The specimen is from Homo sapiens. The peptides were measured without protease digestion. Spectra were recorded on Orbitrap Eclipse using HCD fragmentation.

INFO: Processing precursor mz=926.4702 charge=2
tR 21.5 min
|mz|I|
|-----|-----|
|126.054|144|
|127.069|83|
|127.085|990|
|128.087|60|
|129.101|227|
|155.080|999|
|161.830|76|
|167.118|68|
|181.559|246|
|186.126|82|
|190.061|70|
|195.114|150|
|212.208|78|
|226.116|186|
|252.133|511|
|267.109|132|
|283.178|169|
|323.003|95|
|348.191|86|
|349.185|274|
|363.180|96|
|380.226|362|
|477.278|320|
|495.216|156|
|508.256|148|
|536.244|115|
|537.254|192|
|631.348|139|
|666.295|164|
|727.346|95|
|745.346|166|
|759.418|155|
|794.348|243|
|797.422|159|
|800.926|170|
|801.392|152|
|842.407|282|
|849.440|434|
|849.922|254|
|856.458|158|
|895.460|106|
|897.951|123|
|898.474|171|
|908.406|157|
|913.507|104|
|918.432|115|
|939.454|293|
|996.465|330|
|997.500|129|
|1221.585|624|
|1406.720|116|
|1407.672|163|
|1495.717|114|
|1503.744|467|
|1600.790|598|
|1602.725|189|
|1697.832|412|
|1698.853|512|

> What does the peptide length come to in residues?
The peptide is 19 residues long.

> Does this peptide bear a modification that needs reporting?
None to report.

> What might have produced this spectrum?
GPPPPGKPQGPPPQGDNKS
Estimated probability: 0.99
Other contenders: none close

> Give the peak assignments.
a2 127.085
a2 iso1 128.087
b2 155.080
int(PP-CO) 167.118
int(PP) 195.114
int(PQ) 226.116
b3 252.133
y3 348.191
b4 349.185
int(PPGK) 380.226
int(PPPGK) 477.278
int(PPQGD) 495.216
b7 631.348
y7-H2O 727.346
y7 745.346
b17-NH3^2+ 801.392
y8 842.407
y17^2+ 849.440
b9 856.458
b10-H2O 895.460
y18^2+ 897.951
y9 939.454
y10 996.465
y12 1221.585
y14 1406.720
y15 1503.744
y16 1600.790
y17 1697.832

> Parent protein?
Basic salivary proline-rich protein 2 (PRB2, P02812), residues 152 to 170.